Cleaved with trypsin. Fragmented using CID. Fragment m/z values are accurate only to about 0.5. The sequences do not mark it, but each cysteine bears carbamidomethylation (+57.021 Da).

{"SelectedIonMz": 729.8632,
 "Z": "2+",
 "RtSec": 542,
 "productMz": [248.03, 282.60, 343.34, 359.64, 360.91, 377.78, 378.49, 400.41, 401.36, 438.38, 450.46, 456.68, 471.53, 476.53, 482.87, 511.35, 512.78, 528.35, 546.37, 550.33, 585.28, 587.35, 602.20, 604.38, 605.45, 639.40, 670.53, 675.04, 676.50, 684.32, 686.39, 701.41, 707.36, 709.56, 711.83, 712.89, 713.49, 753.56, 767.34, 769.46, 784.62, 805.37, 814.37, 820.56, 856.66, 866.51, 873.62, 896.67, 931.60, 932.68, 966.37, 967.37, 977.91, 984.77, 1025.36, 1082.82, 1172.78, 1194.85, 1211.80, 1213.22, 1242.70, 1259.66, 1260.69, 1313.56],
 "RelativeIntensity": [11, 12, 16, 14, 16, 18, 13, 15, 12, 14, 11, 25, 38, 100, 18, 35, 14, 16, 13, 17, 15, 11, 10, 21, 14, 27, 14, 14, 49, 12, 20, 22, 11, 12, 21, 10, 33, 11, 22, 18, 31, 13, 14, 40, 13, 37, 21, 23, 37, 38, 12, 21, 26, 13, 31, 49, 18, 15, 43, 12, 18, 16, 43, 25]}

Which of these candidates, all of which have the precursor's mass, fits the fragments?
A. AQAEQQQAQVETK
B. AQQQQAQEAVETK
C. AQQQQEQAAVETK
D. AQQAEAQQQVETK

AQAEQQQAQVETK (A).

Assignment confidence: very high
Fragment annotation: 400.41: b4 | 476.53: y4 | 511.35: b5-17 | 528.35: b5 | 604.38: y5 | 639.40: b6-17 | 784.62: b7 | 931.60: y8 | 1082.82: b10 | 1211.80: b11 | 1259.66: y11